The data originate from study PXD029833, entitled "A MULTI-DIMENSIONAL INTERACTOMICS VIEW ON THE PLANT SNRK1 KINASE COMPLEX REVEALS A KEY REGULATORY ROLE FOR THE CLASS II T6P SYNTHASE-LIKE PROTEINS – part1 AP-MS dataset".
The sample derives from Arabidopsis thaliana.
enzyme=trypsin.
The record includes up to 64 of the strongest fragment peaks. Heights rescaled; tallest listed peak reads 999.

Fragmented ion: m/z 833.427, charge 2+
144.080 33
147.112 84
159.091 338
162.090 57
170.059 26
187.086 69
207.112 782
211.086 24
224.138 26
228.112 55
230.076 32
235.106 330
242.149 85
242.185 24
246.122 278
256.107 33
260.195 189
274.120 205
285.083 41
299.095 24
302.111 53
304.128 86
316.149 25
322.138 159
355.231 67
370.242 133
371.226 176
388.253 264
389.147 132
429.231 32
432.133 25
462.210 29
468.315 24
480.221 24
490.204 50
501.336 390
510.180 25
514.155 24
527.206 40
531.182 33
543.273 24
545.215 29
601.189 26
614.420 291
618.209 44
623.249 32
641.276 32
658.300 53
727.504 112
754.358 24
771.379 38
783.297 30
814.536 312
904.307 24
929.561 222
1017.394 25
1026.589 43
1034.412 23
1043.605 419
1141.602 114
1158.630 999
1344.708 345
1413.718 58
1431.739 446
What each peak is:
147.11  y(1)
159.09  immonium W
207.11  a(2)
230.08  internal DN
235.11  b(2)
242.15  internal LQ
242.19  y(2)-H2O
260.20  y(2)
302.11  internal WD
304.13  b(3)-H2O
316.15  internal DSL
322.14  b(3)
355.23  internal LLQ
370.24  y(3)-H2O
371.23  y(3)-NH3
388.25  y(3)
429.23  internal DSLL
432.13  internal DNDS
468.32  internal LLLQ
490.20  b(4)-H2O
501.34  y(4)
531.18  internal WDND
614.42  y(5)
727.50  y(6)
814.54  y(7)
929.56  y(8)
1034.41  b(9)-H2O
1043.61  y(9)
1141.60  y(10)-NH3
1158.63  y(10)
1344.71  y(11)
1413.72  y(12)-H2O
1431.74  y(12)
Top hit: SFSWDNDSLLLQLK
Confidence: confident, 99%
Calculated monoisotopic mass: 1664.8410 Da | Explained intensity: 81% | Cleavages seen: 12 of 13 | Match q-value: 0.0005 | Protein's organism: Arabidopsis thaliana | Termini: one end was not made by the enzyme